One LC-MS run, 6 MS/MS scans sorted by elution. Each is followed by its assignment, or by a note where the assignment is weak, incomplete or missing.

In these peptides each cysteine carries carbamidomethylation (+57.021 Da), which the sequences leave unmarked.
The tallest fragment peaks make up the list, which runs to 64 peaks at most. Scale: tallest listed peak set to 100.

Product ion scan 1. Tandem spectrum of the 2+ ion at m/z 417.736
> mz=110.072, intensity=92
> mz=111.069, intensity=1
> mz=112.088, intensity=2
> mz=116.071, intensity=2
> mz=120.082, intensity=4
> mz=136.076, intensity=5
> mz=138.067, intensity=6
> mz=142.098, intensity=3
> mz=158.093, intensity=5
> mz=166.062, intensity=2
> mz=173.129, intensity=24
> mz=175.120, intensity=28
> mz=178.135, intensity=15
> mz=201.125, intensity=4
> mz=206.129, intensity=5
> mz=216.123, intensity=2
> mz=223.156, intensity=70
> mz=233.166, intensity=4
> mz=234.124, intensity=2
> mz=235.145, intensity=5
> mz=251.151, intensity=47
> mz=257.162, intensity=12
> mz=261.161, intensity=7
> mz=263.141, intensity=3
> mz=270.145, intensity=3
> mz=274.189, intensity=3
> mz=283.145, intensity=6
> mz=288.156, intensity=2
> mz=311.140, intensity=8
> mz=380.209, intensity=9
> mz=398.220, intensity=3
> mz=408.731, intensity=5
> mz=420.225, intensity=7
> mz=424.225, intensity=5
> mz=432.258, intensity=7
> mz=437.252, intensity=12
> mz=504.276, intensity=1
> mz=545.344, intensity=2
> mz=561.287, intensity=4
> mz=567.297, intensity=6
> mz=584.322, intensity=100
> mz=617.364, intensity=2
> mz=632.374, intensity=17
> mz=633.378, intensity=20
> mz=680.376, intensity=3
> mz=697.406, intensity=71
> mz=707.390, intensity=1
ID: HLFYVR
Estimated confidence: high
Molecular formula: C41H59N11O8 | Bond coverage: 5 of 5 | Neutral mass: 833.457 Da
Assigned peaks: 584.322 y4 | 110.072 immonium H | 697.406 y5 | 223.156 a2 | 251.151 b2 | 175.120 y1 | 437.252 y3 | 257.162 y2-NH3 | 380.209 b3-H2O | 311.140 internal FY | 420.225 y3-NH3 | 261.161 internal LF | 283.145 internal FY-CO | 567.297 y4-NH3 | 158.093 y1-NH3 | 136.076 immonium Y | 408.731 precursor-H2O²⁺ | 235.145 internal YV-CO | 424.225 internal LFY | 120.082 immonium F | 561.287 b4 | 233.166 internal LF-CO | 274.189 y2 | 398.220 b3 | 263.141 internal YV | 680.376 y5-NH3 | 112.088 immonium R-NH3

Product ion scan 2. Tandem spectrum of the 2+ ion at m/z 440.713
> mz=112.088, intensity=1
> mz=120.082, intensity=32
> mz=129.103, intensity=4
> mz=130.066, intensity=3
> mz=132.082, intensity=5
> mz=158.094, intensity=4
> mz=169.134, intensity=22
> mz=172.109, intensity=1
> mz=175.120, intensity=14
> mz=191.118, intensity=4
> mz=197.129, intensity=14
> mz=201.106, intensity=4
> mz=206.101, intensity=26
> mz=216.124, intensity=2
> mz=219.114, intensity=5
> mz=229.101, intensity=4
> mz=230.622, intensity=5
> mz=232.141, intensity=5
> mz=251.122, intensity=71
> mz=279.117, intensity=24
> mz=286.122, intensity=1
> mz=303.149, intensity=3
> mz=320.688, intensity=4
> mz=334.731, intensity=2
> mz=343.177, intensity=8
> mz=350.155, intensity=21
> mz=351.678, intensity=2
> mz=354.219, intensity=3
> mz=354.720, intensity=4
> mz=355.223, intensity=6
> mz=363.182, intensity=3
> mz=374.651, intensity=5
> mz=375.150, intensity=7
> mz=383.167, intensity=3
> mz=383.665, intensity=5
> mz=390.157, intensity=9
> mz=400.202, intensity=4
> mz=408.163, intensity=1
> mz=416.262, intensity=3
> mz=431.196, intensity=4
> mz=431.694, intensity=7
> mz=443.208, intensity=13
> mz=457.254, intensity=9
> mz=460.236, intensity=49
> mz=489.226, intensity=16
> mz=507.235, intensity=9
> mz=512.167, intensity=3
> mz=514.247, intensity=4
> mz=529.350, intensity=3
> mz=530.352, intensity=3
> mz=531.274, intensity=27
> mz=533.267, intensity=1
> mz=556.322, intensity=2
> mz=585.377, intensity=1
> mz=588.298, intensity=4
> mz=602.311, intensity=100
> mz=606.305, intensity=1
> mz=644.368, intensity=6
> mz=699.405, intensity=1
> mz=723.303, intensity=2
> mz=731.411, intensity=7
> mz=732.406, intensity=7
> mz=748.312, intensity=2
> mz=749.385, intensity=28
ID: MFAAPMGR
Estimated confidence: high
Molecular formula: C38H61N11O9S2 | Bond coverage: 7 of 7 | Neutral mass: 879.411 Da
Assigned peaks: 602.311 y6 | 251.122 a2 | 460.236 y4 | 120.082 immonium F | 749.385 y7 | 531.274 y5 | 279.117 b2 | 350.155 b3 | 175.120 y1 | 443.208 y4-NH3 | 219.114 internal FA | 230.622 y4²⁺ | 232.141 y2 | 229.101 internal PM | 158.094 y1-NH3 | 191.118 internal FA-CO | 201.106 internal PM-CO | 514.247 y5-NH3 | 363.182 y3 | 112.088 immonium R-NH3 | 286.122 internal PMG

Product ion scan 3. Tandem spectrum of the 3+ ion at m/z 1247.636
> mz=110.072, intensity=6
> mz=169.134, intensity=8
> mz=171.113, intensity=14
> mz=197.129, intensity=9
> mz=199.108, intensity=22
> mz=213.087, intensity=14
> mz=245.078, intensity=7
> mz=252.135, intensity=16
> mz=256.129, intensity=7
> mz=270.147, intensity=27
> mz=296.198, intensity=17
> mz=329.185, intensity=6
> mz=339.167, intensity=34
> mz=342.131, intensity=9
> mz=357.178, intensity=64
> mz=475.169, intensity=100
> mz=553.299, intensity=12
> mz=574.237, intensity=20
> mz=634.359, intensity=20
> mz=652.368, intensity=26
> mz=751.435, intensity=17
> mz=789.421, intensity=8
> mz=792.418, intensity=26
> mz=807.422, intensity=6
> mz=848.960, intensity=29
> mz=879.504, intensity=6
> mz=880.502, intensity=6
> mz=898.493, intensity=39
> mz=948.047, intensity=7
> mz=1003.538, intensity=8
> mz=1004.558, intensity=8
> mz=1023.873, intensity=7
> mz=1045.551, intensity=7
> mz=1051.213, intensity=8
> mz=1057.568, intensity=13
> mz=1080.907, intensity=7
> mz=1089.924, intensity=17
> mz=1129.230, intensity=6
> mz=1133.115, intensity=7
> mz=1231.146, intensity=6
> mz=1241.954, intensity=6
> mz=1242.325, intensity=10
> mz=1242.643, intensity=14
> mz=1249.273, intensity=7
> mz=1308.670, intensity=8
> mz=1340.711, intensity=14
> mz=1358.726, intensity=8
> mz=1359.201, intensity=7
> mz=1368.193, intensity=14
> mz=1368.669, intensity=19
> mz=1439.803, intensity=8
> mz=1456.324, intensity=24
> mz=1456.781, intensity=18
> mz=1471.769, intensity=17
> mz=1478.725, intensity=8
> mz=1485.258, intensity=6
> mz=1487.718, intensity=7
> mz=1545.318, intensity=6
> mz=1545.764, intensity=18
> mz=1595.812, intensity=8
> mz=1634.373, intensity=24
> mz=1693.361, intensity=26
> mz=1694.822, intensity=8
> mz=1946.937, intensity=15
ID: TPASPVVVQQGPVDAHLVPLEEPVPSHWTVVPDED
Estimated confidence: fairly high
Molecular formula: C169H258N42O54 | Bond coverage: 12 of 34 | Neutral mass: 3739.886 Da
Assigned peaks: 475.169 y4 | 357.178 b4 | 898.493 b18²⁺ | 339.167 b4-H2O | 848.960 b17²⁺ | 270.147 b3 | 652.368 b7 | 792.418 b16²⁺ | 199.108 b2 | 574.237 y5 | 634.359 b7-H2O | 751.435 b8 | 296.198 internal PVV | 252.135 b3-H2O | 171.113 a2 | 213.087 internal PD | 553.299 b6 | 197.129 internal PV | 342.131 internal PDE | 169.134 internal PV-CO | 245.078 y2-H2O | 256.129 internal PAS | 880.502 b9 iso1 | 879.504 b9 | 329.185 a4 | 110.072 immonium H | 1241.954 precursor-NH3³⁺

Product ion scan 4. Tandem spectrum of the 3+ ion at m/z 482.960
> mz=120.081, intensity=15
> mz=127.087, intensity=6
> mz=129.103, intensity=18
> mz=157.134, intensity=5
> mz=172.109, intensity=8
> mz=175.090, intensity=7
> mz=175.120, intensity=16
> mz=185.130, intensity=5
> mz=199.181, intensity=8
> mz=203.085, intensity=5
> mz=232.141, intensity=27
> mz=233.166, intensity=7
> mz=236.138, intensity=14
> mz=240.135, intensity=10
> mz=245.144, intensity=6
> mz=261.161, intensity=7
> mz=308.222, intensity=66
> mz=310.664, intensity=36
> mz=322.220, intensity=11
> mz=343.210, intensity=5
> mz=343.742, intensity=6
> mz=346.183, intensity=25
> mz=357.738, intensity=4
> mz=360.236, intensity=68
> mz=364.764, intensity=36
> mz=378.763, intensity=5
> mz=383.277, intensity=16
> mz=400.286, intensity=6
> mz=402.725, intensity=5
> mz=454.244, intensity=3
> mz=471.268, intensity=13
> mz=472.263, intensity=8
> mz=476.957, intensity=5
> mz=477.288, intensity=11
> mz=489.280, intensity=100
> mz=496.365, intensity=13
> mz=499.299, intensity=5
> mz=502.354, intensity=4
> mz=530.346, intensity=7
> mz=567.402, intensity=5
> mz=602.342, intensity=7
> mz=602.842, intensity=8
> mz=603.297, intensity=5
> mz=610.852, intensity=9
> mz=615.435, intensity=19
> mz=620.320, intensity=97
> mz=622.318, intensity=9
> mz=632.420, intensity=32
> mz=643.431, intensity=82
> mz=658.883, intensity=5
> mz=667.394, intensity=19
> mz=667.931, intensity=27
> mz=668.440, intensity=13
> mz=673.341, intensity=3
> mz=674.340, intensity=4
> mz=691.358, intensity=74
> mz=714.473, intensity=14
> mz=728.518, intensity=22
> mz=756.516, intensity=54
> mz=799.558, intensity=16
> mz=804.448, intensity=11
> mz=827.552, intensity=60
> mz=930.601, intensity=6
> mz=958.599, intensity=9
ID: LLRLFLAMEKGR
Estimated confidence: high
Molecular formula: C66H115N19O15S | Bond coverage: 11 of 11 | Neutral mass: 1445.858 Da
Assigned peaks: 489.280 y4 | 620.320 y5 | 643.431 b5 | 691.358 y6 | 360.236 y3 | 827.552 b7 | 756.516 b6 | 310.664 y5²⁺ | 232.141 y2 | 346.183 y6²⁺ | 728.518 a6 | 667.394 y11²⁺ | 615.435 a5 | 175.120 y1 | 383.277 b3 | 799.558 a7 | 120.081 immonium F | 236.138 y4-H2O²⁺ | 496.365 b4 | 471.268 y4-H2O | 322.220 b5²⁺ | 477.288 precursor-NH3³⁺ | 804.448 y7 | 610.852 y10²⁺ | 958.599 b8 | 172.109 y3-NH3²⁺ | 602.842 y10-NH3²⁺ iso1 | 199.181 a2 | 602.342 y10-NH3²⁺ | 175.090 internal AM-CO | 530.346 internal LRLF | 233.166 internal LF-CO | 261.161 internal LF | 245.144 y4²⁺ | 930.601 a8 | 343.210 y3-NH3 | 476.957 precursor-H2O³⁺ | 157.134 internal LA-CO | 603.297 y5-NH3 | 658.883 y11-NH3²⁺ | 402.725 y7²⁺ | 378.763 b6²⁺ | 185.130 internal LA | 203.085 internal AM | 673.341 y6-H2O

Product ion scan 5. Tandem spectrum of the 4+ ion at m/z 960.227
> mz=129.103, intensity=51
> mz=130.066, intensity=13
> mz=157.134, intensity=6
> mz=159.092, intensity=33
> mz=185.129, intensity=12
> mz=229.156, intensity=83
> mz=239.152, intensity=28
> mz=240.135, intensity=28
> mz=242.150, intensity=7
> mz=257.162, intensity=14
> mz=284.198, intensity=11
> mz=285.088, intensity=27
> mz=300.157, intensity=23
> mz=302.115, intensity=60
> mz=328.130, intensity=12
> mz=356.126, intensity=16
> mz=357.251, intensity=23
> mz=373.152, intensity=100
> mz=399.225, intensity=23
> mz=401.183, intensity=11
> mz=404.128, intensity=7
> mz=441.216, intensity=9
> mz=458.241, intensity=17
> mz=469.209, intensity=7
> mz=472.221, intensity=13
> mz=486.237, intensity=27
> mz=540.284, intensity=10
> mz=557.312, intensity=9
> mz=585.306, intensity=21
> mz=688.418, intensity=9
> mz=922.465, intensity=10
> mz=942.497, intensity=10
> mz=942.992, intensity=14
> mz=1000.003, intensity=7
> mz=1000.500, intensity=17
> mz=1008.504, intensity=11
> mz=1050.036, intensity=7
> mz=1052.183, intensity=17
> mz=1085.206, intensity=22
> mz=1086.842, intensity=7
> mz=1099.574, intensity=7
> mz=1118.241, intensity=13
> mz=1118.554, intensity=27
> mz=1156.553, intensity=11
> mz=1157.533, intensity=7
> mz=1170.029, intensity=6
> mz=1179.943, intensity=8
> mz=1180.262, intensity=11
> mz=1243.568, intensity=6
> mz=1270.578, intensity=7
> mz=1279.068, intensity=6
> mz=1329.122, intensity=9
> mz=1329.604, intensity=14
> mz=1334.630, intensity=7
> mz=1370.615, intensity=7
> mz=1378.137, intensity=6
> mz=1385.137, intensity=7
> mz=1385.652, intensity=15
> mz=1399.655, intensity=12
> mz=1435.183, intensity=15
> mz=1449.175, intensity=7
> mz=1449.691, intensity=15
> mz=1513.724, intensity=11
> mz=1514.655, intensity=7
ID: WDALVVMSGDGLMHEVVN(+0.98)GLMERPDWETAIQKPL
Estimated confidence: medium
Alternatives: WDALVVMSGDGLMHEVVNGLMERPDWETAIQ(+0.98)KPL, very low
Neutral mass: 3836.879 Da
Assigned peaks for the leading candidate: 373.152 b3 | 229.156 y2 | 302.115 b2 | 159.092 immonium W | 486.237 b4 | 399.225 internal DALV | 300.157 internal DAL | 357.251 y3 | 1085.206 y29³⁺ | 585.306 b5 | 458.241 a4 | 1052.183 y28³⁺ | 942.992 y16²⁺ iso1 | 1008.504 y27³⁺ | 284.198 internal ALV | 942.497 y16²⁺ | 557.312 a5 | 1000.003 y17²⁺

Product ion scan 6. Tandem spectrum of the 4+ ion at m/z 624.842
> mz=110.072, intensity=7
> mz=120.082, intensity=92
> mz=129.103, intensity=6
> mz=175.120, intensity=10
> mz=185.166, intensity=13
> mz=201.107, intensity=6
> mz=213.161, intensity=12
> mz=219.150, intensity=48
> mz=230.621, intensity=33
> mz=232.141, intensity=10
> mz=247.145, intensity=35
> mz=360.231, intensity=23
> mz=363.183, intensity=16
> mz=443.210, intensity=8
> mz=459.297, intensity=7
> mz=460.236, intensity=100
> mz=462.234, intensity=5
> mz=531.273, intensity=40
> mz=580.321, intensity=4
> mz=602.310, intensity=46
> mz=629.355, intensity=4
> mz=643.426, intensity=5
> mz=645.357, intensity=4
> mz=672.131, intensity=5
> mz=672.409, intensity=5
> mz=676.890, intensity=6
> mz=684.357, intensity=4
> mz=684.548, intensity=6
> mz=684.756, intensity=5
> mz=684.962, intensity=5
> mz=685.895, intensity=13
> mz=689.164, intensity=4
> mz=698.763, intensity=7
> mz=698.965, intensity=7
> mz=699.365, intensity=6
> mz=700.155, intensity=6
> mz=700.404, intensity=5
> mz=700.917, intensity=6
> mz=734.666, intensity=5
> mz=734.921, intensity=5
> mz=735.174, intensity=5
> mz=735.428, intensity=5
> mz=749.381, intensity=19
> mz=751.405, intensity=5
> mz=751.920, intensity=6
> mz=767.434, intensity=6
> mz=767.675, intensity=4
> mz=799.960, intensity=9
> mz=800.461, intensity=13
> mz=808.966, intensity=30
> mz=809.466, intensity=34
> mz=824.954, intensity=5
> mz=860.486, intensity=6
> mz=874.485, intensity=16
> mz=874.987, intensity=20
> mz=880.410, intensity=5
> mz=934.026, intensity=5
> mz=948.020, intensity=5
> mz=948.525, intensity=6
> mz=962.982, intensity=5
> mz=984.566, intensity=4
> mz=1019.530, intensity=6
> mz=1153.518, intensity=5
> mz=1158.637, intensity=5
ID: FVLVLALLHSHLGSEMFAAPMGR
Estimated confidence: high
Molecular formula: C115H182N30O28S2 | Bond coverage: 14 of 22 | Neutral mass: 2495.339 Da
Assigned peaks: 460.236 y4 | 120.082 immonium F | 219.150 a2 | 602.310 y6 | 531.273 y5 | 247.145 b2 | 809.466 b15²⁺ iso1 | 230.621 y4²⁺ | 808.966 b15²⁺ | 360.231 b3 | 874.987 b16²⁺ iso1 | 749.381 y7 | 874.485 b16²⁺ | 363.183 y3 | 185.166 internal VL-CO | 800.461 b15-H2O²⁺ iso1 | 213.161 internal VL | 232.141 y2 | 175.120 y1 | 799.960 b15-H2O²⁺ | 443.210 y4-NH3 | 110.072 immonium H | 459.297 b4 | 1019.530 y19²⁺ | 948.525 b17²⁺ iso1 | 948.020 b17²⁺ | 643.426 b6 | 1153.518 y11 | 962.982 y18²⁺

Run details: Organism(s): Homo sapiens. Precursors were fragmented using HCD.